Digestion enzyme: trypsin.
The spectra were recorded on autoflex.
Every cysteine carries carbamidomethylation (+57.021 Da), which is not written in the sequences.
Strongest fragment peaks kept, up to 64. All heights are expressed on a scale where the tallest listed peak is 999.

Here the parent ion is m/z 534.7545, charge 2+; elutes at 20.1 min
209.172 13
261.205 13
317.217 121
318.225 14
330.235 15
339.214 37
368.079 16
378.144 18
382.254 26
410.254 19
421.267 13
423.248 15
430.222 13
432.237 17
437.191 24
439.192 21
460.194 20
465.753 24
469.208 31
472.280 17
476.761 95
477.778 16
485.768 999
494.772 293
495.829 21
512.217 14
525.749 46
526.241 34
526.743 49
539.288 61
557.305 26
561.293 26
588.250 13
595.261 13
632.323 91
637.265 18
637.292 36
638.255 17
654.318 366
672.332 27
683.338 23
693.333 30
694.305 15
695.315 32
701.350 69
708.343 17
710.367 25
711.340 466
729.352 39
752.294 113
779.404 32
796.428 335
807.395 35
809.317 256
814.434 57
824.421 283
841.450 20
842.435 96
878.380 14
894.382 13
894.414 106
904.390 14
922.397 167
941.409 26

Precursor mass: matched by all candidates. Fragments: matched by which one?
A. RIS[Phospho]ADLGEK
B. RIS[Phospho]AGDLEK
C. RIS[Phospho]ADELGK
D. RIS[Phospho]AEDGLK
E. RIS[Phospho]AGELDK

Best fit: D
Matching the b and y ions to the spectrum gives 4 for A, 4 for B, 6 for C, 9 for D and 5 for E.

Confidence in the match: 99%
Fragment assignments: y3 317.217; y4 432.237; y5 561.293; y6 632.323; b3 437.191; b5 637.265; b6 752.294; b7 809.317; b8 922.397; y7-H3PO4 701.350; y8-H3PO4 814.434; y8-H2O 894.382; b3-H3PO4 339.214; b4-H3PO4 410.254; b5-H3PO4 539.288; b6-H3PO4 654.318; b7-H3PO4 711.340; b8-H3PO4 824.421; b8-H2O 904.390; parent-H3PO4++ 485.768; parent-H2O++ 525.749; parent-NH3++ 526.241